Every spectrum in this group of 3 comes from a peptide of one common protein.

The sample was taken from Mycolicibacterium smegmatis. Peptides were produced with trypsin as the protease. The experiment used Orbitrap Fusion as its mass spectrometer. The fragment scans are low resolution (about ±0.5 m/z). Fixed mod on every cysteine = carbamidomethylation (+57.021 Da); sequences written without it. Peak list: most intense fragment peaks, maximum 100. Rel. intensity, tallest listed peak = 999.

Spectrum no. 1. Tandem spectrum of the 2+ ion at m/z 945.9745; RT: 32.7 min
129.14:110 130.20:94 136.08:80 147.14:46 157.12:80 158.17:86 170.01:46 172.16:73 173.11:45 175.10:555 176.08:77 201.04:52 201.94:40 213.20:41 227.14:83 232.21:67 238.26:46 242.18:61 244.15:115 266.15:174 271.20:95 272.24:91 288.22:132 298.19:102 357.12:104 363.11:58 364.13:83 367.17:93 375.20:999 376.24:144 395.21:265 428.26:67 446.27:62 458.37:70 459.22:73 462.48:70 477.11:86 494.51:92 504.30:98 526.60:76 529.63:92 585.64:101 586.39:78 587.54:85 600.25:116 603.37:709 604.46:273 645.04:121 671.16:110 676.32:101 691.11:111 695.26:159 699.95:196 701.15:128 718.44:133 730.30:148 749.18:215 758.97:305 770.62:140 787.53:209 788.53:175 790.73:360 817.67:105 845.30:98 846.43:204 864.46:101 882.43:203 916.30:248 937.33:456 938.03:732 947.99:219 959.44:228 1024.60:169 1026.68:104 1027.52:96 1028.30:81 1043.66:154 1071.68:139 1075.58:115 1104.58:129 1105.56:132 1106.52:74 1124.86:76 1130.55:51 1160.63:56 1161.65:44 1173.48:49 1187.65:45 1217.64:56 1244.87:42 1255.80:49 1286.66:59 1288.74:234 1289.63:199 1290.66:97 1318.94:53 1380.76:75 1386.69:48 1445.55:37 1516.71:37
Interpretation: AGHEVHRGDLTDLDSLR
P(correct): 99%
Fragment annotation:
ion	m/z
b2	129.14
y1-H2O	157.12
y1-NH3	158.17
y1	175.10
a3	238.26
b3	266.15
y2-NH3	271.20
y2	288.22
a4	367.17
y3	375.20
y3 isotope	376.24
b4	395.21
b11++	587.54
y5	603.37
y5 isotope	604.46
b12++	645.04
y6	718.44
y13++	749.18
b14++	758.97
b7	787.53
parent-H2O++	937.33
b9	959.44
y10	1104.58
b11	1173.48
b12	1288.74
b12 isotope	1289.63
y12-NH3	1380.76
b14	1516.71

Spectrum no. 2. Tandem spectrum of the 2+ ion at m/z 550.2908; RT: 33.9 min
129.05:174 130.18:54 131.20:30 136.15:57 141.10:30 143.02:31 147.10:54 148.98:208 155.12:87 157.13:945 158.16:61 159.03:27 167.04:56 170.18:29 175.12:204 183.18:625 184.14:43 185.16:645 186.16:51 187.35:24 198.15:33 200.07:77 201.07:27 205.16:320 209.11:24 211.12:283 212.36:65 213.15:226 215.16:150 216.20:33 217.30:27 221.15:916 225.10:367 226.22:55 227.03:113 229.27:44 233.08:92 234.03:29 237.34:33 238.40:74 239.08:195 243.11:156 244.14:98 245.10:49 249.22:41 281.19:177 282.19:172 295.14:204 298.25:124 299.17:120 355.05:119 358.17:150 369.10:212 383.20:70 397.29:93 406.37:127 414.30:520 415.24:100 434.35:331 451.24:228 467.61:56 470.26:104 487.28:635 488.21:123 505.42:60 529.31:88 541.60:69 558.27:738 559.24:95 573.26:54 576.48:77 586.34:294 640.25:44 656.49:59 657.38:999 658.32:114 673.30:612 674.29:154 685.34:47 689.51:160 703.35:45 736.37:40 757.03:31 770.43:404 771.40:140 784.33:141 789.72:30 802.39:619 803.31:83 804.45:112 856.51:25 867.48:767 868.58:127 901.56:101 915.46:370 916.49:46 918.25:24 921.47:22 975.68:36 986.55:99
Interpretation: LALEDAPAGSR
P(correct): 99%
Fragment annotation:
ion	m/z
a2 or y1-H2O	157.13
b2-H2O	167.04
y1	175.12
b2	185.16
b3	298.25
y5-NH3	470.26
y5	487.28
y5 isotope	488.21
y6	558.27
y6 isotope	559.24
y7	673.30
y7 isotope	674.29
y8-H2O	784.33
y8	802.39
y8 isotope	803.31
y9	915.46
y9 isotope	916.49
y10	986.55

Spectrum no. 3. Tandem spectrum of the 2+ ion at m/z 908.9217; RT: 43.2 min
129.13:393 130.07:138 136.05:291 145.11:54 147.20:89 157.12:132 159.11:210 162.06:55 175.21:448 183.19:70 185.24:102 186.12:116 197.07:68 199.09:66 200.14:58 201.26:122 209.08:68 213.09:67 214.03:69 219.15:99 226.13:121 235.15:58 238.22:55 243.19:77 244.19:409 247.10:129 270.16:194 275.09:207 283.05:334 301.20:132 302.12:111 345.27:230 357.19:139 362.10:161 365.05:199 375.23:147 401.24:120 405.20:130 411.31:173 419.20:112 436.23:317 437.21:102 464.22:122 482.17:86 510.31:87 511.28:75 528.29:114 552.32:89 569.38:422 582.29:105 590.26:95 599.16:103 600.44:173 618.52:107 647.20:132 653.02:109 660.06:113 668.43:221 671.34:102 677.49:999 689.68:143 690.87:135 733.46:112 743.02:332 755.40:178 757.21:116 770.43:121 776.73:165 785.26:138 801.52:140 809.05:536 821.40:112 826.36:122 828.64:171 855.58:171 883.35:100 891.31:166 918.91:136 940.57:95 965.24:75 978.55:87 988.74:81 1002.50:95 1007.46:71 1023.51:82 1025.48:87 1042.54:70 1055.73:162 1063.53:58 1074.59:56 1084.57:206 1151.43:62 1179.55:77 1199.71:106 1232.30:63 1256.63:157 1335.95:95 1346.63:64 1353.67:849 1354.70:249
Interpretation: GVSGYPGDGSNAWSAVHR
P(correct): 99%
Fragment annotation:
ion	m/z
a2	129.13
Imm-Y	136.05
b2	157.12
Imm-W	159.11
y1	175.21
b3-H2O	226.13
b3	244.19
b4-H2O	283.05
b4	301.20
y3	411.31
a5	436.23
b5	464.22
y5-NH3	552.32
y5	569.38
a7	590.26
y11++ or b7-H2O	600.44
y13++	677.49
b8	733.46
y6	755.40
y7	826.36
y8	940.57
y10	1084.57
y11	1199.71
y12	1256.63
y13	1353.67
y13 isotope	1354.70

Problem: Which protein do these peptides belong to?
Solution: NAD-dependent epimerase/dehydratase (MSMEG_3470, A0QXY6).

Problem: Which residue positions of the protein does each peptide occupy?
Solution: AGHEVHRGDLTDLDSLR (43-59), GVSGYPGDGSNAWSAVHR (175-192), LALEDAPAGSR (201-211).

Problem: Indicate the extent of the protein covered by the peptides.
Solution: Residue count: 46 covered of 303 total (15%).